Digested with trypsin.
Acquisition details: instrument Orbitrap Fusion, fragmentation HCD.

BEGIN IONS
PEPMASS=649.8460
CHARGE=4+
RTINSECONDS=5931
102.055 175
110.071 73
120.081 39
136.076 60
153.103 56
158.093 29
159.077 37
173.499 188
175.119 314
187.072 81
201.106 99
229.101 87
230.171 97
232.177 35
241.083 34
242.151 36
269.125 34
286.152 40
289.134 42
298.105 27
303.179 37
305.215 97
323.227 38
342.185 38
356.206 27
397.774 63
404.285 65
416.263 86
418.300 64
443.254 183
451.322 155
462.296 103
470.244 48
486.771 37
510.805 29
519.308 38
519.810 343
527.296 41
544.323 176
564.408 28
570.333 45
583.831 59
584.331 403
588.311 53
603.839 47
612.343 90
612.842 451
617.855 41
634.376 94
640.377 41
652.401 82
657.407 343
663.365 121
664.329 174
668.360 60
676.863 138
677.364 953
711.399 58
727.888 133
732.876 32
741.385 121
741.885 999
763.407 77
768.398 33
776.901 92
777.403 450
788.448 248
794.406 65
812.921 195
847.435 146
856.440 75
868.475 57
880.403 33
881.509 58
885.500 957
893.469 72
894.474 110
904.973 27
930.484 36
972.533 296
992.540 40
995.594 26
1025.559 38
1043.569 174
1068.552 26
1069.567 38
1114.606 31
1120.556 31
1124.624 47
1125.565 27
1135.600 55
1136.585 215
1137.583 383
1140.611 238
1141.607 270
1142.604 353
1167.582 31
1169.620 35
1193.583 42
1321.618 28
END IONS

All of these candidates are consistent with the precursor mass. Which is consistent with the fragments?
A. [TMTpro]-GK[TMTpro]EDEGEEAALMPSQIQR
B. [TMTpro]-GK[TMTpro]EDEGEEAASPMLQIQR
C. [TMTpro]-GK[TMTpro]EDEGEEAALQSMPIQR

B ([TMTpro]-GK[TMTpro]EDEGEEAASPMLQIQR). Count of matched b and y ions: 17 for A, 23 for B and 16 for C.

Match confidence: 99%
Identified fragments:
- imm E, 102.055
- y1-NH3, 158.093
- AS internal, 159.077
- y1, 175.119
- EG internal, 187.072
- PM-CO internal, 201.106
- PM internal, 229.101
- LQ internal, 242.151
- y2-NH3, 286.152
- y2, 303.179
- tag ion, 305.215
- PML internal, 342.185
- b2(2+), 397.774
- y3, 416.263
- y7(2+), 443.254
- b3(2+), 462.296
- PMLQ internal, 470.244
- y8(2+), 486.771
- b4-H2O(2+), 510.805
- b4(2+), 519.810
- y4-NH3, 527.296
- y4, 544.323
- b5(2+), 584.331
- b6-H2O(2+), 603.839
- b6(2+), 612.842
- y5-NH3, 640.377
- y5, 657.407
- b7-H2O(2+), 668.360
- b7(2+), 677.364
- b8-H2O(2+), 732.876
- b8(2+), 741.885
- b9-H2O(2+), 768.398
- b9(2+), 777.403
- y6, 788.448
- b10(2+), 812.921
- b11-H2O(2+), 847.435
- b11(2+), 856.440
- y7-NH3, 868.475
- y7, 885.500
- b12(2+), 904.973
- y8, 972.533
- y9-H2O, 1025.559
- y9, 1043.569
- y10, 1114.606
Probable co-eluting peptide: [TMTpro]-LTDC[Carbamidomethyl]VVMR (2+, m/z 649.35): b3 634.376, y5 664.329, b4 794.406, y7 880.403, b5 893.469, b6 992.540